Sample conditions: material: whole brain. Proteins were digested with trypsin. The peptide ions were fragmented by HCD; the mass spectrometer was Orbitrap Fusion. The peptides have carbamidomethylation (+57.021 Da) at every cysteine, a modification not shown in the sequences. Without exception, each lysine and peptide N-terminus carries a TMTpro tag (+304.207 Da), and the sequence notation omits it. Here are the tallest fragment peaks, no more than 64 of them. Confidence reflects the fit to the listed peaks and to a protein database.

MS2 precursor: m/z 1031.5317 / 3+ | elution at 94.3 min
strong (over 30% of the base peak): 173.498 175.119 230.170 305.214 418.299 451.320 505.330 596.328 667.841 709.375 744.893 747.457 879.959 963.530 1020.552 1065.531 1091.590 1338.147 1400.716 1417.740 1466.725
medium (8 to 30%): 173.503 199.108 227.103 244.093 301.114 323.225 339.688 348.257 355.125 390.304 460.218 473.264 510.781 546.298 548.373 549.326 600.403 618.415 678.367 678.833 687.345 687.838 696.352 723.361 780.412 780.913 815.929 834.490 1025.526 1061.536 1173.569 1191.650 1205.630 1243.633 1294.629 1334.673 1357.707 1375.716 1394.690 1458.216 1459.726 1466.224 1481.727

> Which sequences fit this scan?
LSLESEGANEGAAAAPELSALEEAFRR
ID confidence: confident
Runners-up: n/a

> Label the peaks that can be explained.
mz,ion
747.457,b4+
418.299,b1+
709.375,y12++
175.119,y1+
879.959,y17++
1338.147,y26++
596.328,y10++
1065.531,y21++
1400.716,y12-NH3+
1091.590,b8+
505.330,b2+
744.893,y13++
963.530,b6+
305.214,cleaved tag
1020.552,b7+
1417.740,y12+
618.415,b3+
390.304,a1+
549.326,y4+
227.103,PE internal
1173.569,y23++
1459.726,b26++
244.093,NE internal
339.688,y5++
834.490,b5+
780.913,y14++ isotope
1025.526,precursor-H2O+++
1334.673,b10+
780.412,y14++
1205.630,b9+
1191.650,y10+
1294.629,y25++
301.114,NEG internal
1061.536,y9-NH3+
678.367,y5+
815.929,y15++
600.403,b3-H2O+
199.108,PE-CO internal

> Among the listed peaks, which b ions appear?
b1, b2, b3, b4, b5, b6, b7, b8, b9, b10 and b26.

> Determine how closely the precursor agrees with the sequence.
The expected m/z is 1031.5322, making the error -0.4 ppm.

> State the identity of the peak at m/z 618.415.
Identity of m/z 618.415: b3+ - the first 3 residues (LSL), charge 1+.